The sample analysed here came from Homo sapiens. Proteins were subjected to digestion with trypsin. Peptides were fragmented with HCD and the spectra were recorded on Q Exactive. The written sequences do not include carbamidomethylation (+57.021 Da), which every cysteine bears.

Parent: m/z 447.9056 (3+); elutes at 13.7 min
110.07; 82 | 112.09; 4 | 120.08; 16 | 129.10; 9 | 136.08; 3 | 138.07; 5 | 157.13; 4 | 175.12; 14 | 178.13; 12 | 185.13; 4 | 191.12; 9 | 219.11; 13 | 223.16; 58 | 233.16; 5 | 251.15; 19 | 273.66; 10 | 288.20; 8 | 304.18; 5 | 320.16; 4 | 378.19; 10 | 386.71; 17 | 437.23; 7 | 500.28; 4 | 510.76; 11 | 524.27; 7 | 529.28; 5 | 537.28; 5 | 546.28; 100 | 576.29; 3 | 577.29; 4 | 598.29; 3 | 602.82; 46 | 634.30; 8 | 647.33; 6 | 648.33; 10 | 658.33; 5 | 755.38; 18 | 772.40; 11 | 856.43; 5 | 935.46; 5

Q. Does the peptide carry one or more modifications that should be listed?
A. No modification to report.

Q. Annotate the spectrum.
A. 175.12 = y(1) +R, 273.66 = y(4)++ +SQR, 772.40 = y(6) +PE, 386.71 = y(6)++, 437.23 = y(7)++ +T, 510.76 = y(8)++ +F, 546.28 = y(9)++ +A, 602.82 = y(10)++ +I, 251.15 = b(2) +HI, 529.28 = y(4)-NH3, 658.33 = y(5)-NH3, 755.38 = y(6)-NH3, 378.19 = y(6)-NH3++, 856.43 = y(7)-NH3, 537.28 = y(9)-H2O++, 304.18 = b(3)-H2O, 223.16 = a(2), 157.13 = internal IA-CO, 185.13 = internal IA, 191.12 = internal AF-CO, 219.11 = internal AF, 320.16 = internal AFT, 598.29 = internal PESQR, 110.07 = immonium H, 112.09 = immonium R-NH3, 120.08 = immonium F

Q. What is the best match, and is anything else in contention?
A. HIAFTPESQRR
Confidence in the match: 99%

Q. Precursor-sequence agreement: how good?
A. From the calculated m/z, 447.9056, an error of 0.0 ppm follows.

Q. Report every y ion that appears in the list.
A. y1, y4, y6, y7, y8, y9 and y10.

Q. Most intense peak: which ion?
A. m/z 546.28 = y(9)++; the last 9 residues (AFTPESQRR), charge 2+.